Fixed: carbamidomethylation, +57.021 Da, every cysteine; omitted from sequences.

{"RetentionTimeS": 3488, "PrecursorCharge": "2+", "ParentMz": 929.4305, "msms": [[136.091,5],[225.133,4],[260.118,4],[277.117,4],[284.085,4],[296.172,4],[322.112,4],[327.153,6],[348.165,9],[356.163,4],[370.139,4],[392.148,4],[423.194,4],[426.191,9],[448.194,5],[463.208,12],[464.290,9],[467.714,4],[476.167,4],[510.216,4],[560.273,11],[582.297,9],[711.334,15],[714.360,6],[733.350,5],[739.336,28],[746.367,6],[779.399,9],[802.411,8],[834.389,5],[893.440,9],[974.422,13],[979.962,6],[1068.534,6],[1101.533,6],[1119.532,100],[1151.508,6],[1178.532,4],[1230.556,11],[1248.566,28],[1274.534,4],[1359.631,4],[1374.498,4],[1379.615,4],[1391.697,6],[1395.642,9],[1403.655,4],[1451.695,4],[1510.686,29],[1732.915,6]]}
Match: ALYDFEPENEGELGFK
Certainty: high
Explained intensity: 56%
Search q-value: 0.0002
From protein: Endophilin-A1 (Sh3gl2, Q62420)
Residues: 297-312
Precursor neutral mass: 1856.846 Da
Order not fixed by the main ion series: A1-Y3, P7-E8, E10-E12, L13-K16
Labelled peaks: 1119.532 = y10; 1510.686 = y13; 739.336 = b6; 1248.566 = y11; 711.334 = a6; 1230.556 = y11-H2O; 560.273 = y10 2+; 779.399 = y7; 464.290 = y4; 893.440 = y8; 1395.642 = y12; 1101.533 = y10-H2O; 392.148 = int. DFE

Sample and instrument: The sample under study is from Mus musculus. Sample conditions: time: adult. Enzymatic digestion was performed using trypsin. These spectra were measured on TripleTOF 5600.